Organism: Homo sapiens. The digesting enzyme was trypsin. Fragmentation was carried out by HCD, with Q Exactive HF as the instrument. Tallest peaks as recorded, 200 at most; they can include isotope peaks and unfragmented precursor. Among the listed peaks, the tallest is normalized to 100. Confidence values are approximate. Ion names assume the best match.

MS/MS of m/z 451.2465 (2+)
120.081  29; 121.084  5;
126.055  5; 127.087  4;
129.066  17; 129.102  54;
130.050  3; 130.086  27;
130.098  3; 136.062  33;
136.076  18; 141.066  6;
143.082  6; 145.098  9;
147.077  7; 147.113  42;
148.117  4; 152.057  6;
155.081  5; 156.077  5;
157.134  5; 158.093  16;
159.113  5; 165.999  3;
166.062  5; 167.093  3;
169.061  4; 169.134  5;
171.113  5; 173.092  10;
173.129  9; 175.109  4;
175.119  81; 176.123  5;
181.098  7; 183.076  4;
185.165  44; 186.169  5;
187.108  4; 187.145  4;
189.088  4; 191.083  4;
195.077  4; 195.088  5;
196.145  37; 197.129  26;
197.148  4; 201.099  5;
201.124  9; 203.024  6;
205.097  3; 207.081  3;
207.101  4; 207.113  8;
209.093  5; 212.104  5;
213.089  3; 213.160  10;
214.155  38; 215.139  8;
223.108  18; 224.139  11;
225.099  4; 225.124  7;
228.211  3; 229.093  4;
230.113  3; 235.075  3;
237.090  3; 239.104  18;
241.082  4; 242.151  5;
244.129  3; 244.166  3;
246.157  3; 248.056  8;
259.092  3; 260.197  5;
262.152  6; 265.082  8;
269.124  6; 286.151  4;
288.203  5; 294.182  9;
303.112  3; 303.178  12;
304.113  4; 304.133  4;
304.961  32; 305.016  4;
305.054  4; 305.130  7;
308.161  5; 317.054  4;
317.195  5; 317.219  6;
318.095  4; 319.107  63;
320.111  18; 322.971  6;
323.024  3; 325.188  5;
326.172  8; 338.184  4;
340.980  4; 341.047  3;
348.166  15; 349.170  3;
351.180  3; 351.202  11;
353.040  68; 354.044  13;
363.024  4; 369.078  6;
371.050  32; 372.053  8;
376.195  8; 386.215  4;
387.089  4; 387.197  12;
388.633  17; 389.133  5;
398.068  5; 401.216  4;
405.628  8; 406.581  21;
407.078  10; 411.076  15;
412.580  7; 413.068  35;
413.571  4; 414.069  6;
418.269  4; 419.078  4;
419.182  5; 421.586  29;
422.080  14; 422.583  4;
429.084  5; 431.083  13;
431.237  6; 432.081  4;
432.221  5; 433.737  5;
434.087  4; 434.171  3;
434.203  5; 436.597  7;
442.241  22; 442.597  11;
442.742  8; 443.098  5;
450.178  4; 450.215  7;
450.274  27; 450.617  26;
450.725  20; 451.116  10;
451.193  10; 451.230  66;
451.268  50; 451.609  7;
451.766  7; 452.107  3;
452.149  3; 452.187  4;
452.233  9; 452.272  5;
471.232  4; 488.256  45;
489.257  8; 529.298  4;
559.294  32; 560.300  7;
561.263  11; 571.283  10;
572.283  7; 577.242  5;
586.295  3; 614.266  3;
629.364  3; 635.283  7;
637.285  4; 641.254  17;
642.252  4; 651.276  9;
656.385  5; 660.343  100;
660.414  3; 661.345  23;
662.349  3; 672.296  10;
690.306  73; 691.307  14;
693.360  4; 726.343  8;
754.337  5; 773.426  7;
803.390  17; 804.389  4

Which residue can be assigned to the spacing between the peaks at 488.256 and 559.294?
The separation is 71.038, consistent with alanine (A) at residue mass 71.037.

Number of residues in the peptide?
A total of 9 residues.

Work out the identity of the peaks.
175.119 y1 | 246.157 y2 | 317.195 y3 | 431.237 y4 | 488.256 y5 | 559.294 y6 | 660.343 y7 | 773.426 y8 | 242.151 b2 | 158.093 y1-NH3 | 471.232 y5-NH3 | 224.139 b2-H2O | 225.124 b2-NH3 | 325.188 b3-H2O | 326.172 b3-NH3 | 214.155 a2 | 442.241 p-H2O^2 | 212.104 internal-TAG-H2O | 230.113 internal-TAG | 176.123 y1 iso1 | 442.742 p-H2O^2 iso1 | 489.257 y5 iso1 | 560.300 y6 iso1 | 661.345 y7 iso1 | 662.349 y7 iso2

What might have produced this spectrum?
QITAGNAAR
Reliability: 0.99

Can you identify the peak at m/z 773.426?
m/z 773.426 corresponds to y8, i.e. the last 8 residues (ITAGNAAR), charge 1+.